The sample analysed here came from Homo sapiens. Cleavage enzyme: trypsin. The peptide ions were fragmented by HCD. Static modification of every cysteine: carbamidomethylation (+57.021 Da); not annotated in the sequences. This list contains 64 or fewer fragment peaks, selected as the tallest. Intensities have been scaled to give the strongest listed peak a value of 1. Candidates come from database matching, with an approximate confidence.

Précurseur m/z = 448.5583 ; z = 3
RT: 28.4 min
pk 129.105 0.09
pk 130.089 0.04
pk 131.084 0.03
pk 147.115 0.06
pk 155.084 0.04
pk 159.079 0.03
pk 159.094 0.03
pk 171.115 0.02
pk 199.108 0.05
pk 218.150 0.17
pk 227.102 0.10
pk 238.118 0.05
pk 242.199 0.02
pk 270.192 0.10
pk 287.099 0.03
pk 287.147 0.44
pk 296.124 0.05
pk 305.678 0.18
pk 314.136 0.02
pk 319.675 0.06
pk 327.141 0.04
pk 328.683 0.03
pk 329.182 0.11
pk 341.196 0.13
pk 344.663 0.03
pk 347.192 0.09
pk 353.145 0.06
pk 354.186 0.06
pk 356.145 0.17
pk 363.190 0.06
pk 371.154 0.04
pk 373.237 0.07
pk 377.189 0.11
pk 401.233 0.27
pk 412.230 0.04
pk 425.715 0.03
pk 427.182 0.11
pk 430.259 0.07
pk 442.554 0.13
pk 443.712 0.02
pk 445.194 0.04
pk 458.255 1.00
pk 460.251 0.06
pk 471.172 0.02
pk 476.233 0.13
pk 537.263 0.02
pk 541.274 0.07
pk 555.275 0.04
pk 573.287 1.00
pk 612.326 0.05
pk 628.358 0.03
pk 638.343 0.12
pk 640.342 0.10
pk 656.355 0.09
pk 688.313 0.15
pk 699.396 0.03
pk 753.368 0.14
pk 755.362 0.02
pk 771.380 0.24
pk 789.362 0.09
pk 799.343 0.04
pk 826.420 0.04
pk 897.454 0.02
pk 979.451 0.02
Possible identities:
  RLMGPTDPEEAK 0.99
Modifications: none | Calculated monoisotopic mass: 1342.6551 Da | Mass error: -1.5 ppm | Explained intensity: 80% | Cleavages seen: 10 of 11 | Organism: Homo sapiens | Precursor neutral mass: 1342.653 Da
Annotation:
* 130.089 = y1-NH3
* 147.115 = y1
* 171.115 = int(PT-CO)
* 199.108 = int(PT)
* 218.150 = y2
* 227.102 = int(PE)
* 242.199 = a2
* 270.192 = b2
* 287.147 = y5++
* 296.124 = int(PTD-H2O)
* 314.136 = int(PTD)
* 319.675 = b6-H2O++
* 328.683 = b6++
* 329.182 = y3-H2O
* 344.663 = y6++
* 347.192 = y3
* 356.145 = int(PEE)
* 371.154 = int(GPTD)
* 373.237 = a3
* 377.189 = b7-H2O++
* 401.233 = b3
* 425.715 = b8-H2O++
* 427.182 = int(PEEA)
* 430.259 = a4
* 442.554 = precursor-H2O+++
* 443.712 = y8++
* 458.255 = b4
* 471.172 = int(DPEE)
* 476.233 = y4
* 555.275 = y5-H2O
* 573.287 = y5
* 628.358 = a6
* 638.343 = b6-H2O
* 656.355 = b6
* 688.313 = y6
* 753.368 = b7-H2O
* 771.380 = b7
* 789.362 = y7